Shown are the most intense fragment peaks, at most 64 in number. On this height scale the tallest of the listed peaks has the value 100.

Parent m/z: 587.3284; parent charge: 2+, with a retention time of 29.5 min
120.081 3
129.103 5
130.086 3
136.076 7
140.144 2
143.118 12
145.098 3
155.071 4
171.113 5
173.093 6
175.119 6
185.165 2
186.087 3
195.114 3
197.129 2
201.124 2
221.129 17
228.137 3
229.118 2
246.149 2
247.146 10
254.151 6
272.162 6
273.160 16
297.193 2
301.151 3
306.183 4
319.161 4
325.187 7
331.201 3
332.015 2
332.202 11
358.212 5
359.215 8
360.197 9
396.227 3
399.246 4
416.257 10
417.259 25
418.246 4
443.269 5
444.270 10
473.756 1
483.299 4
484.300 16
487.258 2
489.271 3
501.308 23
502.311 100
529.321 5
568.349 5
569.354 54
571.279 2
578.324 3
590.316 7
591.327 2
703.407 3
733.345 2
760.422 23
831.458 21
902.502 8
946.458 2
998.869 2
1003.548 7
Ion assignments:
  129.103 y1-H2O
  130.086 y1-NH3
  143.118 a2
  171.113 b2
  228.137 internal AVG
  254.151 b3-H2O
  272.162 b3
  301.151 y3-H2O
  319.161 y3
  325.187 b4-H2O
  396.227 b5-H2O
  489.271 y5
  578.324 parent-H2O++
  590.316 y6
  703.407 y7
  760.422 y8
  831.458 y9
  902.502 y10
  1003.548 y11
Shortlist:
1) GLTAAGLTAVGDK (very strong)
PTMs: none; Chemical formula: C50H88N14O18; Error: +1.8 ppm; Bond coverage: 8 of 12; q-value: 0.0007; Precursor neutral mass: 1172.642 Da

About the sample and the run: Cleaved with trypsin. Data were collected with HCD fragmentation on LTQ Orbitrap Elite.